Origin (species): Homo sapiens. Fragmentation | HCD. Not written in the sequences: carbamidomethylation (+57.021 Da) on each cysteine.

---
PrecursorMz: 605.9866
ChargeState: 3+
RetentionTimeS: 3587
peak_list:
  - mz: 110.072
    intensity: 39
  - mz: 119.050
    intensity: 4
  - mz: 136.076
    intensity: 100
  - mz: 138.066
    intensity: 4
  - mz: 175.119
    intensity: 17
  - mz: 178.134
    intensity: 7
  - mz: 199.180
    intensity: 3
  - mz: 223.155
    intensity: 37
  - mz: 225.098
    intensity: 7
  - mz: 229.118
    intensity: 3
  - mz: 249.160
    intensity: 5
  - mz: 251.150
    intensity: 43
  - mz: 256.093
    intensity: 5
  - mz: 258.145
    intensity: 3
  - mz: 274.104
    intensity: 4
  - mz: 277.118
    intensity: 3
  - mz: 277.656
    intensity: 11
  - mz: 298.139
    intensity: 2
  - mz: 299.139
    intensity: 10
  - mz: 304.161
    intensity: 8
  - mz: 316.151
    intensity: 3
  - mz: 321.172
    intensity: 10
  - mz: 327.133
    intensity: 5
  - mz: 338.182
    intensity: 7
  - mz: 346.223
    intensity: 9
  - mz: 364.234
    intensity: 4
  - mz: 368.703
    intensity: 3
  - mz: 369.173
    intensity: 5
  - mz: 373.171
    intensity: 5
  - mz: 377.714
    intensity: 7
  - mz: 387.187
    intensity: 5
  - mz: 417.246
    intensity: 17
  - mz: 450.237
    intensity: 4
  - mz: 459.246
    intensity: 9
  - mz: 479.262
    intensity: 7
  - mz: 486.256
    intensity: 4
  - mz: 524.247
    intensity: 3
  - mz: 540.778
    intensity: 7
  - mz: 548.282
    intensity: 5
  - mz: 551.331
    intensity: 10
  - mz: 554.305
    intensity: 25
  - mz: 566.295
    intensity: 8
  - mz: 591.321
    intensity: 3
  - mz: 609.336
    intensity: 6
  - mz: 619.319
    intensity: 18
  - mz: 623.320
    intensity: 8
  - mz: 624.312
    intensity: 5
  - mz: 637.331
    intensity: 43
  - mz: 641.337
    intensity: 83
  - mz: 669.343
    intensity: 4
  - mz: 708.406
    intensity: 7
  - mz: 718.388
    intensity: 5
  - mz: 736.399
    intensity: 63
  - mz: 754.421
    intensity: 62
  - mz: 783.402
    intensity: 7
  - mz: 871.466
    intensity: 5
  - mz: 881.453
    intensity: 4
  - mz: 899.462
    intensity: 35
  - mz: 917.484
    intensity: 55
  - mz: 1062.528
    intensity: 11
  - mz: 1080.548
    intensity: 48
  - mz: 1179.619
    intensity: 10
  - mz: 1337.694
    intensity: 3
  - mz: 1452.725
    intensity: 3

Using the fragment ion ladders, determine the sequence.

The precursor m/z of 605.9866 at charge 3+ translates to a neutral mass of 1814.938 Da.

The y-ion series, read from the C-terminus, with a start of 19.018 (water plus a proton):
y1 175.119: +156.101 = R
y2 304.161: +129.042 = E
y3 417.246: +113.085 = L/I
y4 554.305: +137.059 = H
y5 641.337: +87.032 = S
y6 754.421: +113.084 = L/I
y7 917.484: +163.063 = Y
y8 1080.548: +163.064 = Y
y9 1179.619: +99.071 = V
y11 1337.694: +158.075 = a gap consistent with A + S, or G + T
y12 1452.725: +115.031 = D
What is left from the last y ion to MH+: 363.22 = a gap, not read here

b ladder from the N-terminus, baseline proton = 1.007:
b2 251.150: +250.143 = a gap consistent with H + L/I
b3 364.234: +113.084 = L/I
b4 479.262: +115.028 = D
b5 566.295: +87.033 = S
b6 637.331: +71.036 = A
b7 736.399: +99.068 = V
b8 899.462: +163.063 = Y
b9 1062.528: +163.066 = Y

Sequence with mass gaps: (250.143 Da)LDSAVYYLSHLER. L stands for leucine or isoleucine, which have the same mass.

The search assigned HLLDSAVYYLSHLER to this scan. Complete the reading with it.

The gap of 250.143 is HL, calculated 250.143.
Total: 1814.932 Da calculated, 1814.938 Da from the precursor.

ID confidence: confident
Ion assignments: y1 175.12 | y2 304.16 | y3 417.25 | y4 554.31 | y4²⁺ 277.66 | y5 641.34 | y5²⁺ 321.17 | y6 754.42 | y6²⁺ 377.71 | y7 917.48 | y7²⁺ 459.25 | y8 1080.55 | y8²⁺ 540.78 | y9 1179.62 | y11 1337.69 | y11²⁺ 669.34 | y12 1452.73 | y13²⁺ 783.40 | b2 251.15 | b3 364.23 | b4 479.26 | b5 566.30 | b6 637.33 | b7 736.40 | b7²⁺ 368.70 | b8 899.46 | b8²⁺ 450.24 | b9 1062.53 | y5-H2O 623.32 | y5-NH3 624.31 | b3-H2O 346.22 | b5-H2O 548.28 | b6-H2O 619.32 | b7-H2O 718.39 | b8-H2O 881.45 | a2 223.16 | a6 609.34 | a7 708.41 | a8 871.47 | internal-SH 225.10 | internal-LD 229.12 | internal-DSA-H2O 256.09 | internal-SAV 258.15 | internal-DSA 274.10 | internal-LDS-H2O 298.14 | internal-YY-CO 299.14 | internal-LDS 316.15 | internal-YY 327.13 | internal-LSH 338.18 | internal-DSAV 373.17 | internal-LDSA 387.19 | imm. H 110.07 | imm. Y 136.08